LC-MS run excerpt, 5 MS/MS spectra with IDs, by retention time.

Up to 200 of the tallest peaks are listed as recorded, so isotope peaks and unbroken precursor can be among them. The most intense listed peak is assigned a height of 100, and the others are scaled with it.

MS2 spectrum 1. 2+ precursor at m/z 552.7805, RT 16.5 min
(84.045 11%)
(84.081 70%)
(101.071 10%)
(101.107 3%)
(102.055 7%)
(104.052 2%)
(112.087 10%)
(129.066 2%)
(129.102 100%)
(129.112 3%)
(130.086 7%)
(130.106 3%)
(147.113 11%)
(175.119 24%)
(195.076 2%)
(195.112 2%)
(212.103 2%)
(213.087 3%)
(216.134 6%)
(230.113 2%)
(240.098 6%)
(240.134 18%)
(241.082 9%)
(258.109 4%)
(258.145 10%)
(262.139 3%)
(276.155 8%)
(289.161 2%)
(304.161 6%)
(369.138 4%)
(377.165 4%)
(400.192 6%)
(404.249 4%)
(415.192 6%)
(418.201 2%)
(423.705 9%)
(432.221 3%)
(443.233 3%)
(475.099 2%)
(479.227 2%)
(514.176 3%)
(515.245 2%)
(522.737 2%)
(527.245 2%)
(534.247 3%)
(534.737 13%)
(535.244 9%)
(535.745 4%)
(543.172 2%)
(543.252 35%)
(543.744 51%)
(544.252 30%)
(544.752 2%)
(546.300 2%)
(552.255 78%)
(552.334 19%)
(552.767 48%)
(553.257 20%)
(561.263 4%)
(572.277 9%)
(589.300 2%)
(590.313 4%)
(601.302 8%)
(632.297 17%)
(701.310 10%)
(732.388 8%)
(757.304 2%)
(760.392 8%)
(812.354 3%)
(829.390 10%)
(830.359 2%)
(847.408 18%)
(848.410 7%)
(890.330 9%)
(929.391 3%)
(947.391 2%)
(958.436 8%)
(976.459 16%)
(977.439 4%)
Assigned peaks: 147.11 = y1, 276.16 = y2, 404.25 = y3, 590.31 = y5, 732.39 = y7, 847.41 = y8, 976.46 = y9, 258.15 = b2, 515.25 = b5, 701.31 = b7, 129.10 = y1-H2O, 130.09 = y1-NH3, 240.13 = b2-H2O, 101.11 = a1, 258.11 = int DAA, 84.05 = imm. E-H2O, 84.08 = imm. K-NH3, 102.06 = imm. E, 130.11 = y1-H2O isotope, 848.41 = y8 isotope
Sequence: KEDAAGEKEK, very high, 99%
Probably mixed in: ESEKAEQER, 2+, precursor 553.26. Ions: 175.12 = y1, 304.16 = y2, 432.22 = y3, 561.26 = y4, 632.30 = y5, 760.39 = y6

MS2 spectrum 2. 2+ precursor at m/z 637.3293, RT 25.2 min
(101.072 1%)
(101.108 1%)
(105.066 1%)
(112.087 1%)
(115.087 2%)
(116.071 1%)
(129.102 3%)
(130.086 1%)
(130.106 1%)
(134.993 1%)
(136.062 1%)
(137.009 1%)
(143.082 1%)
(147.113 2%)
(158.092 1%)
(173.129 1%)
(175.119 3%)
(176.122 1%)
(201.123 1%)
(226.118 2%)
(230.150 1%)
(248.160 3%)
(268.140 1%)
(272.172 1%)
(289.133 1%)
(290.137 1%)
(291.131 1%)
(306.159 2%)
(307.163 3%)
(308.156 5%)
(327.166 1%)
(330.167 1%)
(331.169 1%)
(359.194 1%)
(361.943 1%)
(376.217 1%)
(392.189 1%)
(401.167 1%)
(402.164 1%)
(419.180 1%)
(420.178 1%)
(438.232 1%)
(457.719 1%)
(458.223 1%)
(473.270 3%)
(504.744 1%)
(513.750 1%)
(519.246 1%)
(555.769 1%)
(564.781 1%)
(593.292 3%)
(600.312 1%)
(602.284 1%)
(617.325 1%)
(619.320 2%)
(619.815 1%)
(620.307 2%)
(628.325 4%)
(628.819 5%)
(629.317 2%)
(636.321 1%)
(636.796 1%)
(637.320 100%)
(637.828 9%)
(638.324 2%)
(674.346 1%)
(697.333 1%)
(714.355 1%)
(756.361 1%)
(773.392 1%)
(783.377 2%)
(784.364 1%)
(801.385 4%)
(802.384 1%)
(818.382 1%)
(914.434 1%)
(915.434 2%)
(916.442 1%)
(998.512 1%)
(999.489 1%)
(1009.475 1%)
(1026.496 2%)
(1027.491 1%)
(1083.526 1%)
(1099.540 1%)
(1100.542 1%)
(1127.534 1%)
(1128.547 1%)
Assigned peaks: 147.11 = y1, 248.16 = y2, 376.22 = y3, 473.27 = y4, 617.33 = y6, 674.35 = y7, 600.31 = b5, 714.36 = b7, 801.39 = b8, 1026.50 = b10, 513.75 = b10++, 1127.53 = b11, 129.10 = y1-H2O, 130.09 = y1-NH3, 230.15 = y2-H2O, 359.19 = y3-NH3, 564.78 = y11-NH3++, 268.14 = b2-NH3, 697.33 = b7-NH3, 783.38 = b8-H2O, 784.36 = b8-NH3, 392.19 = b8-H2O++, 1009.48 = b10-NH3, 504.74 = b10-H2O++, 555.77 = b11-NH3++, 101.07 = a1, 773.39 = a8, 628.33 = p-H2O++, 628.82 = p-NH3++, 226.12 = int PQ, 327.17 = int PQT, 101.11 = imm. K, 112.09 = imm. R-NH3, 130.11 = y1-H2O isotope, 629.32 = p-NH3++ isotope, 802.38 = b8 isotope, 1027.49 = b10 isotope, 1128.55 = b11 isotope
Sequence: QRESVGGSPQTK, very high, 99%

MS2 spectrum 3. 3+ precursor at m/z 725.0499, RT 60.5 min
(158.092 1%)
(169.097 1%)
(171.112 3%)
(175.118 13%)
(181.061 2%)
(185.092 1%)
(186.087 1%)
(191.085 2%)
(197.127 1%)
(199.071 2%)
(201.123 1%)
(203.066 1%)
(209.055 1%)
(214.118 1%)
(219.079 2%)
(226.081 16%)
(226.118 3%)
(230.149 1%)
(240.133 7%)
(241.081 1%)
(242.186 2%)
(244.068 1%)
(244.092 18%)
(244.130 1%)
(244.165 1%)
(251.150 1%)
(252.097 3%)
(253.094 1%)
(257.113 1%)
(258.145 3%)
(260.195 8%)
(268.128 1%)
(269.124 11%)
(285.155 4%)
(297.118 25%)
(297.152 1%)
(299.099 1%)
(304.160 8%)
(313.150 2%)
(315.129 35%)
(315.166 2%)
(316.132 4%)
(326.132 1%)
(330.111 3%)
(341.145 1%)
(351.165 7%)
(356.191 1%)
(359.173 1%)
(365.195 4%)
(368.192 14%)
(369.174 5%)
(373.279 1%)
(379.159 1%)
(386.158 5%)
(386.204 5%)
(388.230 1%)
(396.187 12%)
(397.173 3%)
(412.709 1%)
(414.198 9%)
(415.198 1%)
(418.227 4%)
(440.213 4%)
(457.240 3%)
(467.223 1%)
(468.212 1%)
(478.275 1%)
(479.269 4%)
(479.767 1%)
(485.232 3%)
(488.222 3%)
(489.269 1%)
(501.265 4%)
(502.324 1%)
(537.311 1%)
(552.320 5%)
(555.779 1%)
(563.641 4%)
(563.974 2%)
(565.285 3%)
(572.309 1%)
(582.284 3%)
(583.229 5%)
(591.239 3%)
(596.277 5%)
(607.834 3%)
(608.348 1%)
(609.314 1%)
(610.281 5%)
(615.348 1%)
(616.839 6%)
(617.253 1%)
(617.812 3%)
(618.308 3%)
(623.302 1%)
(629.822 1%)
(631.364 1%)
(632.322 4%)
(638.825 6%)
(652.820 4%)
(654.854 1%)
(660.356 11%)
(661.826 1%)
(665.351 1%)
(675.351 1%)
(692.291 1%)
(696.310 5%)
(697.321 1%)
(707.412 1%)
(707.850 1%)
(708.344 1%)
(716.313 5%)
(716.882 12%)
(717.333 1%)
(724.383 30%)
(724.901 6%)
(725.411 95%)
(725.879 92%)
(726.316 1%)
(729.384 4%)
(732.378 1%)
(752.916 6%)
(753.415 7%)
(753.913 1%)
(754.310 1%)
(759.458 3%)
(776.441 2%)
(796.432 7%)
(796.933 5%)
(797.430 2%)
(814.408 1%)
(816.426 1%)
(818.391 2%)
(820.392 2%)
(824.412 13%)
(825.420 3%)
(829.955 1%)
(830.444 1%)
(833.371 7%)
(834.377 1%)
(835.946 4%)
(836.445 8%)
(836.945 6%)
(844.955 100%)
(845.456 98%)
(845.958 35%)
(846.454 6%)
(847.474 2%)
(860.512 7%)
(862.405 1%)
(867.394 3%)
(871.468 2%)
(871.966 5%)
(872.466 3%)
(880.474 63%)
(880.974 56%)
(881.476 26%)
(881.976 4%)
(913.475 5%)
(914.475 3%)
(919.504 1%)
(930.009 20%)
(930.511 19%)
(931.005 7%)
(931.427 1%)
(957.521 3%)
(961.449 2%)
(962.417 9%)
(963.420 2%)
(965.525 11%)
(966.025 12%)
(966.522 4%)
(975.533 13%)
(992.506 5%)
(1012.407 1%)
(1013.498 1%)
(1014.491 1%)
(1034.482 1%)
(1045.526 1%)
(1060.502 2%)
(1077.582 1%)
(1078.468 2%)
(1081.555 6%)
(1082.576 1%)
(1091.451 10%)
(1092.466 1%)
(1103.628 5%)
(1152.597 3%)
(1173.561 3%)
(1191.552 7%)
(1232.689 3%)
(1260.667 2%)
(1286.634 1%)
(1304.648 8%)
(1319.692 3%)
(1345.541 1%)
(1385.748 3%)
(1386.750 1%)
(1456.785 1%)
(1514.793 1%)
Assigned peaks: 175.12 = y1, 304.16 = y2, 729.38 = y6, 365.20 = y6++, 816.43 = y7, 913.48 = y8, 457.24 = y8++, 1081.56 = y10, 1152.60 = y11, 654.85 = y12++, 752.92 = y14++, 796.43 = y15++, 844.96 = y16++, 880.47 = y17++, 930.01 = y18++, 965.53 = y19++, 244.09 = b2, 315.13 = b3, 414.20 = b4, 485.23 = b5, 582.28 = b6, 1260.67 = b13, 158.09 = y1-NH3, 356.19 = y6-H2O++, 835.95 = y16-H2O++, 836.45 = y16-NH3++, 871.47 = y17-H2O++, 871.97 = y17-NH3++, 226.08 = b2-H2O, 297.12 = b3-H2O, 396.19 = b4-H2O, 397.17 = b4-NH3, 467.22 = b5-H2O, 468.21 = b5-NH3, 386.20 = a4, 169.10 = int AP, 171.11 = int AV, 185.09 = int PS, 186.09 = int NA, 197.13 = int PV, 230.15 = int KE-CO, 240.13 = int APA, 258.15 = int KE, 285.16 = int NAV, 537.31 = int PSPVR, 608.35 = int PSPVRA, 316.13 = b3 isotope, 415.20 = b4 isotope, 753.42 = y14++ isotope, 753.91 = y14++ 2nd isotope, 796.93 = y15++ isotope, 797.43 = y15++ 2nd isotope, 836.95 = y16-NH3++ isotope, 845.46 = y16++ isotope, 845.96 = y16++ 2nd isotope, 846.45 = y16++ 3rd isotope, 872.47 = y17-NH3++ isotope, 880.97 = y17++ isotope, 881.48 = y17++ 2nd isotope, 881.98 = y17++ 3rd isotope, 914.48 = y8 isotope, 930.51 = y18++ isotope, 931.01 = y18++ 2nd isotope, 966.03 = y19++ isotope, 966.52 = y19++ 2nd isotope
Sequence: ENAVAPSPVRAPAPSPAKEER, very high, 99%

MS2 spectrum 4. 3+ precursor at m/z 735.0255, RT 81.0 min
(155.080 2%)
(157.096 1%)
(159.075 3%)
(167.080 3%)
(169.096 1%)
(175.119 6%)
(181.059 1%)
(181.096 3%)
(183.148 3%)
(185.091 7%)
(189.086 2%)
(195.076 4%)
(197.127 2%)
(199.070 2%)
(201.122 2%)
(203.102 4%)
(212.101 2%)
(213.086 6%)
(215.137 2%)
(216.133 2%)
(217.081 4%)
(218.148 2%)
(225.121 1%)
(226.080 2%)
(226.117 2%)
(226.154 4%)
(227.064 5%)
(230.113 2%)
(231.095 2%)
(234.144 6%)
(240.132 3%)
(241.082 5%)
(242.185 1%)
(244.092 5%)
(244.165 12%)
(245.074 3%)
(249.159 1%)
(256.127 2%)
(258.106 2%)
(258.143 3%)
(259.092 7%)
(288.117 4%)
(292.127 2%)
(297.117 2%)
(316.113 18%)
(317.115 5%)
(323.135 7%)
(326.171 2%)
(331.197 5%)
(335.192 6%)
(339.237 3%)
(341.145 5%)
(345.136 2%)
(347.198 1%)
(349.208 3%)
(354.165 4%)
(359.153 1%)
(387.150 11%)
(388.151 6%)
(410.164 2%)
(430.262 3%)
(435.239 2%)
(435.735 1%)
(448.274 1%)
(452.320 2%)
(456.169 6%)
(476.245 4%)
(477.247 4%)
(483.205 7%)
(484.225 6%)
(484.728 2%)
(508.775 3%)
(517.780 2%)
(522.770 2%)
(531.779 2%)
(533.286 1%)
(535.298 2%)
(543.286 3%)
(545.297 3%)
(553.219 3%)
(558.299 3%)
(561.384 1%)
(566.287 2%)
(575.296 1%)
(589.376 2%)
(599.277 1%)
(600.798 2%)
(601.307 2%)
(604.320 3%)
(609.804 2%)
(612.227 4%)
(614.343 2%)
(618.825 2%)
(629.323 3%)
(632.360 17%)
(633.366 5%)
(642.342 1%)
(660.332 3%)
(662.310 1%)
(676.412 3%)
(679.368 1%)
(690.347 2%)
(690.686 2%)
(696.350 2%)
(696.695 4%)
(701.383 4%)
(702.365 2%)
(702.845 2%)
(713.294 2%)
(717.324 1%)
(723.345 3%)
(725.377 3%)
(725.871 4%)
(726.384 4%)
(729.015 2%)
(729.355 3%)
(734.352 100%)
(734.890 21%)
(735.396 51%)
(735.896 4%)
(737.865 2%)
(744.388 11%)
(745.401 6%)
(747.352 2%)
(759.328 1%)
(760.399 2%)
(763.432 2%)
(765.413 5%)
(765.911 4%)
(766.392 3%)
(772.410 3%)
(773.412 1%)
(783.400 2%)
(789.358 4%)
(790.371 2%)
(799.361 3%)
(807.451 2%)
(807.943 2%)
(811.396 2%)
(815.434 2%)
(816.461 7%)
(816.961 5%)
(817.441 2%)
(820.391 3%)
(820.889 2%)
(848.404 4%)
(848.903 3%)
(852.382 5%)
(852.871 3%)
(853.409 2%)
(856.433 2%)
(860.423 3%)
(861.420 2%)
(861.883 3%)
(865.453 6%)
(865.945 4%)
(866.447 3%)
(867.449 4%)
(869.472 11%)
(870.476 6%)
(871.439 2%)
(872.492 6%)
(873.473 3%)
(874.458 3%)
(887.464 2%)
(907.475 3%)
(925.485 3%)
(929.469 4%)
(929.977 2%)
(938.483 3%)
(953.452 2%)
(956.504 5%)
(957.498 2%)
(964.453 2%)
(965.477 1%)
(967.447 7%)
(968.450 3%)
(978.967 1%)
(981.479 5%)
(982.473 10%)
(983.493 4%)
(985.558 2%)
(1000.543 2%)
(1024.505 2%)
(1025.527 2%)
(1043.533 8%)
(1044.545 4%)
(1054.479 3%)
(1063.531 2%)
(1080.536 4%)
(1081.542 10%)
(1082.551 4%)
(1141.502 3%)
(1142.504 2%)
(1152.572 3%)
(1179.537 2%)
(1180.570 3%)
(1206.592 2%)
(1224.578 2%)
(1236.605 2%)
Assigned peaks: 234.14 = y2, 335.19 = y3, 448.27 = y4, 535.30 = y5, 632.36 = y6, 799.36 = y7, 967.45 = y9, 484.23 = y9++, 1054.48 = y10, 1141.50 = y11, 865.45 = y16++, 231.10 = b2, 359.15 = b3, 925.49 = b8, 531.78 = b9++, 575.30 = b10++, 1236.61 = b11, 216.13 = y2-H2O, 430.26 = y4-H2O, 614.34 = y6-H2O, 701.38 = y7-H3PO4, 772.41 = y8-H3PO4, 852.38 = y8-H2O, 869.47 = y9-H3PO4, 435.24 = y9-H3PO4++, 956.50 = y10-H3PO4, 1043.53 = y11-H3PO4, 816.46 = y16-H3PO4++, 856.43 = y16-H2O++, 213.09 = b2-H2O, 341.15 = b3-H2O, 456.17 = b4-H2O, 553.22 = b5-H2O, 907.48 = b8-H2O, 522.77 = b9-H2O++, 566.29 = b10-H2O++, 609.80 = b11-H2O++, 203.10 = a2, 702.37 = p-H3PO4+++, 729.02 = p-H2O+++, 256.13 = int SPA, 326.17 = int DPL, 339.24 = int PLK, 452.32 = int PLKL, 676.41 = int PLKLHS, 484.73 = y9++ isotope, 633.37 = y6 isotope, 729.36 = p-H2O+++ isotope, 773.41 = y8-H3PO4 isotope, 816.96 = y16-H3PO4++ isotope, 870.48 = y9-H3PO4 isotope, 968.45 = y9 isotope, 1044.55 = y11-H3PO4 isotope, 1142.50 = y11 isotope
Sequence: ETQDPLKLHSSPAS[Phospho]PSLTSK, very high, 98%

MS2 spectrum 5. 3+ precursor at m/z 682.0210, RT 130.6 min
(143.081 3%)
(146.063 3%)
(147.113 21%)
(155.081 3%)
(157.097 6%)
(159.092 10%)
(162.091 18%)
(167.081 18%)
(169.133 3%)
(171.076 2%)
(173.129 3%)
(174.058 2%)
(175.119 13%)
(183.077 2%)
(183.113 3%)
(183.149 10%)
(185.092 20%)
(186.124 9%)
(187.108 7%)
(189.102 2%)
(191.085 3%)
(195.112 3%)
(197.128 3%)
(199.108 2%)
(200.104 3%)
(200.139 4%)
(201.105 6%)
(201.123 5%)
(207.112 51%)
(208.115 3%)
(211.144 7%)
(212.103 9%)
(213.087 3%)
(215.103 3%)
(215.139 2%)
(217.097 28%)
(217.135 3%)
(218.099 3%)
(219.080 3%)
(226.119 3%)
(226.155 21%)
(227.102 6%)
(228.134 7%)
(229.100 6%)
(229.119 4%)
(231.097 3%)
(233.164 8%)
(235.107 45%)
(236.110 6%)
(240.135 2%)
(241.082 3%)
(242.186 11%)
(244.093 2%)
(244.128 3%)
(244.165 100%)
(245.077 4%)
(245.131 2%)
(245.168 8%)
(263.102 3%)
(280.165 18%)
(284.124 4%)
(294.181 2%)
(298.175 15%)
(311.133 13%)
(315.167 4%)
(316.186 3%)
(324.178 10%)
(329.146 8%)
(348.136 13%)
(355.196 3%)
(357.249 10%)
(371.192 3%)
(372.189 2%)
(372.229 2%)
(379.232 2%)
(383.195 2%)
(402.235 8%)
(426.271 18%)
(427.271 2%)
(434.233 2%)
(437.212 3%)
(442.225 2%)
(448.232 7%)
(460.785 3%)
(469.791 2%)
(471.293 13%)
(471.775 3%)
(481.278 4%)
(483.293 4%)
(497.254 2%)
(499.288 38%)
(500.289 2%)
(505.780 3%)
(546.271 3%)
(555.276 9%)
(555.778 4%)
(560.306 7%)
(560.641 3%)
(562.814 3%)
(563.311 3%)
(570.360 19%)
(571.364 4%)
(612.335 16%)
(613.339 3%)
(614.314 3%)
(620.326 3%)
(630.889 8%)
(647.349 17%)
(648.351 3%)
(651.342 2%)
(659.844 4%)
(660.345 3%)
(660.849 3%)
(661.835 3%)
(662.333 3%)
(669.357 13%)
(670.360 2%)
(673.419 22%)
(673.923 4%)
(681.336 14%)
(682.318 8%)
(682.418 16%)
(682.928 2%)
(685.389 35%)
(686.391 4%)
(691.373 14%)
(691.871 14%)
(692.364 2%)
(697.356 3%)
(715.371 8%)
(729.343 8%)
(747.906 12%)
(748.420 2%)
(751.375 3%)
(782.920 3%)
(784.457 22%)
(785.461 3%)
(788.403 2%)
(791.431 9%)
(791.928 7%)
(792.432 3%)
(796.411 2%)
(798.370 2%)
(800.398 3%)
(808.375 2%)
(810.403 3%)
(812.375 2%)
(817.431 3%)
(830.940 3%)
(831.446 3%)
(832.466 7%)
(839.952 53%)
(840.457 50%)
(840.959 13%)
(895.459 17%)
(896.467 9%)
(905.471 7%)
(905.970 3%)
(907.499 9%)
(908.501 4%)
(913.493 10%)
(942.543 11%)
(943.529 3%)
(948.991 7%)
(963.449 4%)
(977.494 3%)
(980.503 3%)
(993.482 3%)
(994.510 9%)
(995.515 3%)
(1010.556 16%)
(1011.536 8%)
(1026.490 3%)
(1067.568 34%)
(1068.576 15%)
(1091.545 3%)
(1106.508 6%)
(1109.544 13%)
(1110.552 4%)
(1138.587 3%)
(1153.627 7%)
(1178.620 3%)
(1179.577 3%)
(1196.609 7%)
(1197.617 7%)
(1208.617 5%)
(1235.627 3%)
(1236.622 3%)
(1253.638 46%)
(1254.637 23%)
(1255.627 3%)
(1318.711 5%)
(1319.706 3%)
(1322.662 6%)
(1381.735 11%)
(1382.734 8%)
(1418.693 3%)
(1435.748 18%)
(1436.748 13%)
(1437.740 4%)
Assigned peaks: 147.11 = y1, 244.17 = y2, 357.25 = y3, 471.29 = y4, 570.36 = y5, 685.39 = y6, 784.46 = y7, 913.49 = y8, 1010.56 = y9, 505.78 = y9++, 1067.57 = y10, 1196.61 = y11, 1253.64 = y12, 1381.74 = y13, 691.37 = y13++, 747.91 = y14++, 791.43 = y15++, 839.95 = y16++, 560.31 = y16+++, 905.47 = y17++, 948.99 = y18++, 235.11 = b2, 226.16 = y2-H2O, 1178.62 = y11-H2O, 1179.58 = y11-NH3, 1235.63 = y12-H2O, 1236.62 = y12-NH3, 782.92 = y15-NH3++, 830.94 = y16-H2O++, 217.10 = b2-H2O, 348.14 = b3-H2O, 729.34 = b14-NH3++, 207.11 = a2, 155.08 = int GP, 157.10 = int PS-CO, 167.08 = int PS-H2O, 173.13 = int SL-CO, 183.11 = int SL-H2O, 183.15 = int LP-CO, 185.09 = int PS, 186.12 = int KG, 187.11 = int VD-CO, 191.09 = int SM-CO, 199.11 = int PE-CO, 200.14 = int NL-CO, 201.11 = int MP-CO, 201.12 = int SL, 211.14 = int LP, 215.10 = int VD, 219.08 = int SM, 227.10 = int PE, 228.13 = int NL, 229.10 = int MP, 229.12 = int EV, 242.19 = int LK, 244.09 = int GEG, 280.17 = int PSL-H2O, 284.12 = int EGP, 298.18 = int PSL, 315.17 = int KGE, 329.15 = int DVN, 372.19 = int KGEG, 383.20 = int GPEV, 426.27 = int PSLK, 483.29 = int PSLKG, 612.34 = int PSLKGE, 208.12 = a2 isotope, 218.10 = b2-H2O isotope, 236.11 = b2 isotope, 245.17 = y2 isotope, 427.27 = int PSLK isotope, 560.64 = y16+++ isotope, 571.36 = y5 isotope, 613.34 = int PSLKGE isotope, 686.39 = y6 isotope, 691.87 = y13++ isotope, 785.46 = y7 isotope, 791.93 = y15++ isotope, 792.43 = y15++ 2nd isotope, 831.45 = y16-H2O++ isotope, 840.46 = y16++ isotope, 840.96 = y16++ 2nd isotope, 905.97 = y17++ isotope, 1068.58 = y10 isotope, 1197.62 = y11 isotope, 1254.64 = y12 isotope, 1382.73 = y13 isotope
Sequence: FSMPSLKGEGPEVDVNLPK, very high, 99%

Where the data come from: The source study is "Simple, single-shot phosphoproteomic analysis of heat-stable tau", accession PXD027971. The study's record names Macaca mulatta and Rattus norvegicus. Recorded for this sample: material: dorsolateral prefrontal cortex; time: 25.3 years of age; age group: aged; extract: heat-stable fraction, total lysate (unenriched). Digestion of the proteins employed trypsin. These spectra were measured on Q Exactive.